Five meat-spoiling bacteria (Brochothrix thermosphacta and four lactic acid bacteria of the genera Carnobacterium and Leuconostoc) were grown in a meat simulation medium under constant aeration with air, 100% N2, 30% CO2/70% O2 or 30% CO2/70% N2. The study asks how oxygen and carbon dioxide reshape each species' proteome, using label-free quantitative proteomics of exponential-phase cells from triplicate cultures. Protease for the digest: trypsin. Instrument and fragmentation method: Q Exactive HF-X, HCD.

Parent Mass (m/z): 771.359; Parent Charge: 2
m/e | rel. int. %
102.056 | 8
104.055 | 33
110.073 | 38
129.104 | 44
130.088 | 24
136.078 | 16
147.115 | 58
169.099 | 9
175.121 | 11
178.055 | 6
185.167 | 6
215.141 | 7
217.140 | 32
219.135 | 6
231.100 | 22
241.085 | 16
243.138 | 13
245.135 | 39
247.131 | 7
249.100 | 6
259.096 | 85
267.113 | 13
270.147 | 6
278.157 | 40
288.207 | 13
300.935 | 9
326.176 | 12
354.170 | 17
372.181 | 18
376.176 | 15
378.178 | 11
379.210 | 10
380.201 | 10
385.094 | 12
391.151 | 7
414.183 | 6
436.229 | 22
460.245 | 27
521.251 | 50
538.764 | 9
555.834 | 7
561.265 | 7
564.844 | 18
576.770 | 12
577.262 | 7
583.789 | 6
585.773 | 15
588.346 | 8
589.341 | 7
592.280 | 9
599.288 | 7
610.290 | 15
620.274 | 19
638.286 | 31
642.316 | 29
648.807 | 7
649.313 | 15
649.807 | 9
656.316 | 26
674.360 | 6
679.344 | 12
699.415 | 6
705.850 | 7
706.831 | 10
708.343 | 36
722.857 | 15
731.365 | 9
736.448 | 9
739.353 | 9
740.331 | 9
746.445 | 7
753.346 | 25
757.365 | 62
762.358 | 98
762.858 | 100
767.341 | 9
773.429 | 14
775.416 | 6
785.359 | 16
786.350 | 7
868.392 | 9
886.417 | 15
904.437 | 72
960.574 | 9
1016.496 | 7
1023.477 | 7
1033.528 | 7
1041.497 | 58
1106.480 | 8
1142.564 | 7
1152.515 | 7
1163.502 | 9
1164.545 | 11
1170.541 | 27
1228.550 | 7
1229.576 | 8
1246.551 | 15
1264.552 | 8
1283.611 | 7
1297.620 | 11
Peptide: EEIEHFTGYGTMK
Est. probability: 99%
Could also be: -
Intensity explained: 67%; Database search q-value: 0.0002; Protein's organism: Carnobacterium maltaromaticum; Measured neutral mass: 1540.703 Da
Ions assigned: 102.056 a1; 104.055 imm M; 110.073 imm H; 129.104 y1-H2O; 130.088 y1-NH3; 136.078 imm Y; 147.115 y1; 215.141 internal-EI-CO; 231.100 a2; 241.085 b2-H2O; 243.138 internal-EI; 249.100 internal-EH-H2O; 259.096 b2; 267.113 internal-EH; 278.157 y2; 354.170 b3-H2O; 372.181 b3; 379.210 y3; 414.183 internal-EHF; 436.229 y4; 521.251 y9++; 576.770 y10-H2O++; 577.262 y10-NH3++; 585.773 y10++; 599.288 y5; 610.290 a5; 620.274 b5-H2O; 638.286 b5; 642.316 y11++; 656.316 y6; 706.831 y12++; 739.353 y7-H2O; 740.331 y7-NH3; 757.365 y7; 762.358 p-H2O++; 762.858 p-H2O++ isotope; 767.341 b6-H2O; 785.359 b6; 868.392 b7-H2O; 886.417 y8-H2O; 904.437 y8; 1023.477 y9-H2O; 1041.497 y9; 1170.541 y10; 1246.551 b11-H2O; 1264.552 b11
Further peaks fit a co-eluting peptide: MLMMQMGQKPSEK/2 at m/z 769.87, with 245.135 b2; 376.176 b3; 460.245 y4; 588.346 y5; 773.429 y7